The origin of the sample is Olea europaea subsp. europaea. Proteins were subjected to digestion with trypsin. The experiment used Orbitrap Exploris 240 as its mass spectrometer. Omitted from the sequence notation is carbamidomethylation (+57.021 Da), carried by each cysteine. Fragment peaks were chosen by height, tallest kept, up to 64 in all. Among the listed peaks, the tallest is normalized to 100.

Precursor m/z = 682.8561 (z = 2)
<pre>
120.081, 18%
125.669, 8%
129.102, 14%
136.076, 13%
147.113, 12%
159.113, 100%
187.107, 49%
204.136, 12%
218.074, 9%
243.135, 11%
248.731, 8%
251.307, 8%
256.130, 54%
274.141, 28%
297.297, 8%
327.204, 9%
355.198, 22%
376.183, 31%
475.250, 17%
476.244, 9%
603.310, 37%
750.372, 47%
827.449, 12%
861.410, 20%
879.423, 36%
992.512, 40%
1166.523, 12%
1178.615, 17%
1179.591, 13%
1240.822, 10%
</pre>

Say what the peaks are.
a2 159.11
b3-H2O 256.13
b2 187.11
y8 750.37
y10 992.51
y7 603.31
y9 879.42
y4 376.18
b3 274.14
b4-H2O 355.20
y9-H2O 861.41
imm F 120.08
y12 1178.62
y5 475.25
y1-H2O 129.10
y2 204.14
y1 147.11
internal LE 243.14

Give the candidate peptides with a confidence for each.
* SVSVLEFGAVGDGK 99%

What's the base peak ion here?
The peak at m/z 159.113 comes from a2, that is, the first 2 residues (SV), charge 1+, minus CO.

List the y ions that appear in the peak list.
y1, y2, y4, y5, y7, y8, y9, y10 and y12.

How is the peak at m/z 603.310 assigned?
m/z 603.310 is due to y7, that is, the last 7 residues (GAVGDGK), charge 1+.